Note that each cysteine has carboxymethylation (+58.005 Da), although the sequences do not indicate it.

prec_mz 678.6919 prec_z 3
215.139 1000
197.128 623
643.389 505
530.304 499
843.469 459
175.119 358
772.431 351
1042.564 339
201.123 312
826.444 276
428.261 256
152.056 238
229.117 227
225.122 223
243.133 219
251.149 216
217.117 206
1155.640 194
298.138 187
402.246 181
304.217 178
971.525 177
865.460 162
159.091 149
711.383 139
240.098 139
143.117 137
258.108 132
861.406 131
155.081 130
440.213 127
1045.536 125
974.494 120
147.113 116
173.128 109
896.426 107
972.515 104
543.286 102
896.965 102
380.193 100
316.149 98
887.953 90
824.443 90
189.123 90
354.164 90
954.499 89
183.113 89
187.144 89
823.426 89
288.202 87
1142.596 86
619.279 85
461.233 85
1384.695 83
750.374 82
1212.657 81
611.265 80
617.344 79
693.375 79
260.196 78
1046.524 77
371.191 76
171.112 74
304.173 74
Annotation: 175.119 -> y1 +R; 288.202 -> y2 +L; 402.246 -> y3 +N; 530.304 -> y4 +Q; 643.389 -> y5 +I; 772.431 -> y6 +E; 843.469 -> y7 +A; 971.525 -> y8 +Q; 1042.564 -> y9 +A; 1155.640 -> y10 +L; 243.133 -> b2 +EI; 440.213 -> b7(2+); 826.444 -> y7-NH3; 954.499 -> y8-NH3; 823.426 -> y14-NH3(2+); 887.953 -> y15-NH3(2+); 225.122 -> b2-H2O; 354.164 -> b3-H2O; 611.265 -> b5-H2O; 861.406 -> b7-H2O; 974.494 -> b8-H2O; 1045.536 -> b9-H2O; 1046.524 -> b9-NH3; 215.139 -> a2; 240.098 -> internal EQ-H2O; 251.149 -> internal LH; 258.108 -> internal EQ; 371.191 -> internal IEQ; 380.193 -> internal ELH
Candidate sequences:
* EIEQELHLAQAEIQNLR (0.99)
Mods: none
Chemical formula: C87H144N26O30
Intensity explained: 57%
Bond coverage: 11 of 16
Protein: Coiled-coil domain containing 136 (CCDC136, A0A8I3WQU7)
Protein positions: 456-472
Species: Callithrix jacchus
Precursor neutral mass: 2033.054 Da

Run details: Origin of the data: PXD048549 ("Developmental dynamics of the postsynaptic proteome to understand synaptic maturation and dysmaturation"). The study covers Callithrix jacchus and Mus musculus. Recorded for this sample: health: normal; time: adult; extract: postsynaptic density fraction. The peptides come from proteins digested with trypsin. The measurements used Q Exactive HF-X as the mass spectrometer and HCD for fragmentation.